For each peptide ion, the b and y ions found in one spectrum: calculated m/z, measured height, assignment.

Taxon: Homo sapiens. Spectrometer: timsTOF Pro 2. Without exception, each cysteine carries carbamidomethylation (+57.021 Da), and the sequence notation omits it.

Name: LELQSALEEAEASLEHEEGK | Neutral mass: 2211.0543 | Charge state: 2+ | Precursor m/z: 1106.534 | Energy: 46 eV
(462.2195, 6963) y4+
(484.2766, 5698) b4+
(571.3086, 4304) b5+
(642.3457, 9238) b6+
(728.3210, 3545) y6+
(841.4050, 7720) y7+
(928.4371, 6963) y8+
(1013.5150, 10000) b9+
(1128.5167, 9492) y10+
(1199.5538, 6074) y11+
(1328.5964, 7471) y12+
(1641.7603, 6582) y15+
$$$$

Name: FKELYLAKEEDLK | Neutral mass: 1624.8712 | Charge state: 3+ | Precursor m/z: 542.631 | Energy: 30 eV
(276.1707, 7500) b2+
(405.2133, 5811) b3+
(473.2662, 8237) y8++
(554.7979, 10000) y9++
(675.8612, 9263) y11++
(681.3607, 809) b5+
(683.8481, 6323) b11++
(739.9087, 9487) y12++
(761.4039, 5513) y6+
(794.4447, 7207) b6+
(832.4411, 2646) y7+
(865.4818, 8896) b7+
$$$$

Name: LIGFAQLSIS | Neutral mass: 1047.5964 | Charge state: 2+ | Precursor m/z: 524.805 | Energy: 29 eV
(227.1754, 10000) b2+
(284.1969, 4077) b3+
(419.2500, 7900) y4+
(431.2653, 4141) b4+
(547.3086, 6367) y5+
(630.3610, 4204) b6+
(743.4451, 4331) b7+
(830.4771, 8789) b8+
$$$$

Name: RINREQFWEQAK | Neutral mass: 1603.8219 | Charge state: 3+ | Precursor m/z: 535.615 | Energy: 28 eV
(335.1932, 2805) b5++
(472.7567, 3247) b7++
(475.2511, 3506) y4+
(565.7963, 5015) b8++
(630.3176, 8936) b9++
(661.3304, 2130) y5+
(668.3256, 3325) y10++
(694.3469, 10000) b10++
(724.8677, 3091) y11++
(729.8655, 7402) b11++
(797.4377, 2338) b6+
(808.3988, 1844) y6+
(936.4574, 1974) y7+
(1458.7236, 545) b11+
$$$$

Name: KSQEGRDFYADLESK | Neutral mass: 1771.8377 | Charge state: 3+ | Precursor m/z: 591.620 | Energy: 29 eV
(216.1343, 2688) b2+
(331.6714, 4563) y6++
(363.1874, 2839) y3+
(476.2715, 3806) y4+
(556.2620, 4531) b9++
(591.2985, 3655) y5+
(591.7805, 1057) b10++
(649.2940, 3445) b11++
(662.3356, 1208) y6+
(705.8361, 2871) b12++
(715.3333, 4895) y12++
(770.3574, 2659) b13++
(779.3626, 2266) y13++
(801.3849, 1934) b7+
(813.8734, 1903) b14++
(822.8787, 10000) y14++
(825.3989, 1752) y7+
(1297.5808, 1027) b11+
$$$$

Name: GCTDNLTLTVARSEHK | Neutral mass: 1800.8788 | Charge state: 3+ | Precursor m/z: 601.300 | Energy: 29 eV
(284.1717, 1348) y2+
(319.1071, 1332) b3+
(413.2143, 1379) y3+
(413.7301, 2554) y7++
(464.2540, 1943) y8++
(520.7960, 1442) y9++
(548.1769, 1144) b5+
(571.3198, 3589) y10++
(627.8619, 1991) y11++
(656.3475, 1207) y5+
(661.2610, 423) b6+
(684.8834, 1505) y12++
(727.3846, 1129) y6+
(742.3968, 4185) y13++
(792.9207, 10000) y14++
(826.4530, 1458) y7+
(875.3928, 1787) b8+
(927.5007, 2179) y8+
(1040.5847, 549) y9+
(1141.6324, 1019) y10+
(1302.6471, 580) b12+
$$$$

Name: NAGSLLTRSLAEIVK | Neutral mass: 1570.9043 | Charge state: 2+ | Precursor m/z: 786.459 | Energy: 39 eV
(246.1812, 8052) y2+
(359.2653, 8120) y3+
(488.3079, 6709) y4+
(556.3090, 4160) b6+
(559.3450, 8457) y5+
(759.4611, 5503) y7+
(813.4577, 3020) b8+
(900.4897, 2820) b9+
(915.5622, 2416) y8+
(1013.5738, 2751) b10+
(1016.6099, 7988) y9+
(1084.6110, 3826) b11+
(1129.6940, 6777) y10+
(1213.6536, 10000) b12+
(1326.7375, 4766) b13+
(1386.8315, 5234) y13+
(1425.8060, 2551) b14+
$$$$

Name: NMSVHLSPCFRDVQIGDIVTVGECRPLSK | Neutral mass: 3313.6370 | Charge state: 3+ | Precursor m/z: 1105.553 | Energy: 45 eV
(682.3341, 4646) b6+
(722.8267, 9033) b12++
(760.4134, 7290) y6+
(765.9009, 10000) y14++
(769.3661, 3096) b7+
(978.9564, 6001) b17++
(1035.4984, 2064) b18++
(1085.0326, 4387) b19++
(1146.5936, 3162) y10+
(1185.0907, 3225) b21++
$$$$

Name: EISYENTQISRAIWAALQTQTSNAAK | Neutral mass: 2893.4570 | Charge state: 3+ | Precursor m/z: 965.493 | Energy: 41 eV
(330.1660, 5571) b3+
(490.2620, 4900) y5+
(493.2293, 3223) b4+
(531.2829, 9531) y10++
(566.8015, 6709) y11++
(591.3097, 4497) y6+
(602.3200, 7515) y12++
(622.2719, 5703) b5+
(661.3228, 9463) b11++
(696.8413, 5840) b12++
(719.3682, 8120) y7+
(736.3148, 5571) b6+
(753.3834, 6646) b13++
(787.4203, 6309) y15++
(820.4159, 7720) y8+
(837.3625, 6309) b7+
(846.4230, 6777) b14++
(881.9416, 6646) b15++
(908.9869, 6646) y17++
(917.4601, 5972) b16++
(948.4745, 5435) y9+
(965.4211, 2617) b8+
(965.5289, 8052) y18++
(974.0021, 604) b17++
(1029.5582, 6177) y19++
(1038.0315, 8052) b18++
(1061.5586, 3826) y10+
(1088.5553, 6777) b19++
(1132.5957, 5771) y11+
(1137.1035, 7852) y21++
(1201.6248, 10000) y22++
(1203.1084, 6309) b21++
(1203.6328, 2416) y12+
(1246.6244, 5972) b22++
(1283.1565, 1946) y23++
(1303.6459, 4229) b23++
(1326.6725, 3557) y24++
(1339.1644, 4497) b24++
(1374.6830, 1477) b25++
(1389.7122, 5103) y13+
(1392.6754, 1544) b12+
(1505.7594, 1477) b13+
$$$$

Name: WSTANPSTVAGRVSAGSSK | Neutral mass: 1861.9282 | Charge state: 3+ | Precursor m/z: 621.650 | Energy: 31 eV
(378.1983, 1891) y4+
(446.2034, 1816) b4+
(509.7856, 3259) y11++
(560.2463, 2015) b5+
(560.3094, 2837) y12++
(603.8255, 3682) y13++
(614.8071, 1393) b12++
(635.3359, 1268) y7+
(652.3519, 10000) y14++
(709.3734, 4204) y15++
(743.3759, 2363) b15++
(744.8919, 2488) y16++
(795.4157, 4800) y17++
(815.4026, 2164) b17++
(838.9318, 3557) y18++
(848.4584, 2263) y9+
(858.9186, 2289) b18++
(919.4955, 2339) y10+
(1015.4843, 1368) b10+
(1018.5640, 2164) y11+
(1119.6117, 1467) y12+
(1206.6437, 2189) y13+
(1228.6069, 1070) b12+
(1303.6964, 1741) y14+
$$$$

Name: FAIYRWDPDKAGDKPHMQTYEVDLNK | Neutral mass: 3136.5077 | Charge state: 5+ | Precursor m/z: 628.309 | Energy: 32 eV
(374.2398, 4949) y3+
(489.2667, 6431) y4+
(588.3351, 9849) y5+
(646.8248, 4185) b10++
(651.3613, 1837) b5+
(682.3433, 5508) b11++
(717.3777, 4846) y6+
(737.8534, 4795) y12++
(832.4150, 4133) b14++
(837.4406, 10000) b6+
(859.4144, 5103) y14++
(880.4411, 3521) y7+
(887.9250, 3010) y15++
(923.4436, 5972) y16++
(952.4676, 4644) b7+
(987.4911, 2397) y17++
(1049.5204, 3774) b8+
(1109.5474, 2959) y9+
(1164.5472, 2654) b9+
(1240.5878, 3113) y10+
(1363.6793, 4949) b11+
$$$$

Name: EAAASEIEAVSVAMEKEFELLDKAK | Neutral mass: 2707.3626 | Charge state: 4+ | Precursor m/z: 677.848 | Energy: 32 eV
(272.1241, 5034) b3+
(343.1612, 3840) b4+
(344.2236, 6890) y6++
(346.2449, 7485) y3+
(430.1932, 8213) b5+
(461.2718, 5693) y4+
(559.2358, 4768) b6+
(574.3559, 4636) y5+
(672.3199, 5098) b7+
(675.3692, 10000) y11++
(687.4399, 7485) y6+
(740.8894, 7949) y12++
(776.4080, 9204) y13++
(801.3625, 9072) b8+
(816.4825, 3245) y7+
(825.9422, 8081) y14++
(869.4582, 7417) y15++
(872.3996, 4504) b9+
(873.4167, 6621) b17++
(918.9924, 5562) y16++
(954.5110, 9468) y17++
(963.5510, 3179) y8+
(1019.0323, 5366) y18++
(1075.5743, 3311) y19++
(1092.5935, 2185) y9+
(1157.5685, 2915) b12+
(1183.6116, 5166) y21++
(1220.6885, 596) y10+
$$$$